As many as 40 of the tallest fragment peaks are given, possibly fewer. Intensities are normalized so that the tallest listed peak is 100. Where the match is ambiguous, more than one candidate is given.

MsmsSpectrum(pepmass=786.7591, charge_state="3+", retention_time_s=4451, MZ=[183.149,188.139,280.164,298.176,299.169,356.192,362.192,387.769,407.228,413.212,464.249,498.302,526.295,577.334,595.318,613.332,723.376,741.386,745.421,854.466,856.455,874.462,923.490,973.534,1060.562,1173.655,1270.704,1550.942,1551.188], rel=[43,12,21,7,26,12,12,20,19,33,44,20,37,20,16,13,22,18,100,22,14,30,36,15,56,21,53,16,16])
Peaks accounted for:
745.421 → y7
1060.562 → y10
1270.704 → y12
464.249 → y4
526.295 → b5
923.490 → b9-H2O
413.212 → b4
874.462 → y8
299.169 → b2
854.466 → b8
723.376 → b7-H2O
280.164 → int(PLS-H2O)
1173.655 → y11
498.302 → a5
577.334 → y5
407.228 → y3
741.386 → b7
595.318 → b6-H2O
973.534 → y9
856.455 → y8-H2O
613.332 → b6
356.192 → b3
298.176 → int(PLS)
Call: (+57.02)-LQGGLSQLSFPLSVEPALGPYK
Probability correct: 75%
Neutral mass: 2357.255 Da

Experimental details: Taxon: Bos taurus. Sample details: strain: TBL20 (BL20 infected with Theileria annulata Hissar); material: extracellular vesicles from culture supernatant; treatment: Theileria annulata infection; time: 12 hours conditioning; medium: RPMI with 20% EV-depleted fetal calf serum; extract: ultracentrifugation EV pellet, tryptic digest. Enzyme used for proteolysis: trypsin. MS/MS acquired on Q Exactive.